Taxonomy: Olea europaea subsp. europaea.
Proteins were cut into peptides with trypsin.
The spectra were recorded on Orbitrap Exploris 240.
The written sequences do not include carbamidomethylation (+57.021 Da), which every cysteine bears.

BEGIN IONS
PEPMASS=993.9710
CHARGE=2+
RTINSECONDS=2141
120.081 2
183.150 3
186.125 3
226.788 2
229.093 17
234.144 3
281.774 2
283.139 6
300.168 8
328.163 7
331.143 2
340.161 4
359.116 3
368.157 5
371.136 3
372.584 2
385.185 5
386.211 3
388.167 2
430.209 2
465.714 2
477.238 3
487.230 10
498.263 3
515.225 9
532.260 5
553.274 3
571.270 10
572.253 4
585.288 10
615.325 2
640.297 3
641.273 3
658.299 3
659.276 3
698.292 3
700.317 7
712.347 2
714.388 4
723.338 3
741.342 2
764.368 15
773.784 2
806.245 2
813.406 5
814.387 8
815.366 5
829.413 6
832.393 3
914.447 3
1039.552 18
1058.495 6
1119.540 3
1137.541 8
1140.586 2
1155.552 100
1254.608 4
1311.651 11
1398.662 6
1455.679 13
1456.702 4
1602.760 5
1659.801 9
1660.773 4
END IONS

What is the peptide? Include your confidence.
GGNVGFGSGVPGSTLDSTYSK
Conf.: 0.99

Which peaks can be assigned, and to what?
y11 at 1155.55, b3 at 229.09, y15 at 1455.68, y13 at 1311.65, b7-H2O at 571.27, y5 at 585.29, y17 at 1659.80, b6-NH3 at 515.23, a4 at 300.17, b10-H2O at 814.39, y11-H2O at 1137.54, y6 at 700.32, b4 at 328.16, y14 at 1398.66, y10 at 1058.50, b5 at 385.19, b10-NH3 at 815.37, b5-NH3 at 368.16, y16 at 1602.76, b6 at 532.26, y7 at 813.41, y12 at 1254.61, b7-NH3 at 572.25, y2 at 234.14, b10 at 832.39, y8 at 914.45, b8-NH3 at 659.28, y4 at 498.26, b8-H2O at 658.30, F immonium at 120.08

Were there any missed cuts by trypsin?
No missed sites.